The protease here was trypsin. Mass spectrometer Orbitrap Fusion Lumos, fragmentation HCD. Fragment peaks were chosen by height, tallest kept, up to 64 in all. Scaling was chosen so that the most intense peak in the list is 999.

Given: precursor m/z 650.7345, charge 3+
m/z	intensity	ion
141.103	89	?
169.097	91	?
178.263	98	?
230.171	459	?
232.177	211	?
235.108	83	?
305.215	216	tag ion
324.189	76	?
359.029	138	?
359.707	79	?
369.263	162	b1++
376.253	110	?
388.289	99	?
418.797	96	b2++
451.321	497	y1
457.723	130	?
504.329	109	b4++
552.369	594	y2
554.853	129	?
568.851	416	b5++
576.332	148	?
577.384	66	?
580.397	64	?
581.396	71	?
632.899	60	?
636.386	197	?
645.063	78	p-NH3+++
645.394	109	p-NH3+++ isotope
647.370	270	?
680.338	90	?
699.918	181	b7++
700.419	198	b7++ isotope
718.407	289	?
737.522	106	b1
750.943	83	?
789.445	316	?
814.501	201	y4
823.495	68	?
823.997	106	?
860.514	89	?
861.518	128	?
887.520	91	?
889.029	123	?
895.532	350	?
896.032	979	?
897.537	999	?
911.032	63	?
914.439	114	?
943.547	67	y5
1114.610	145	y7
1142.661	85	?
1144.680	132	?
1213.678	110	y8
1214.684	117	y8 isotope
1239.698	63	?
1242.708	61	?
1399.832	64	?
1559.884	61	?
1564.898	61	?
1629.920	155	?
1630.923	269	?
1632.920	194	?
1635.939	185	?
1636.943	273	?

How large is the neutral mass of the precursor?
Multiplying (m/z − 1.00728) by 3 gives a neutral mass of 1949.182 Da.

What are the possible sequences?
1. (tmtpro)-K(tmtpro)VGNEYVTK(tmtpro) (99%)

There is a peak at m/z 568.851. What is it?
The ion b5++ gives the peak at m/z 568.851; it corresponds to the first 5 residues (KVGNE), charge 2+.

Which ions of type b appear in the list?
b1, b2, b4, b5 and b7.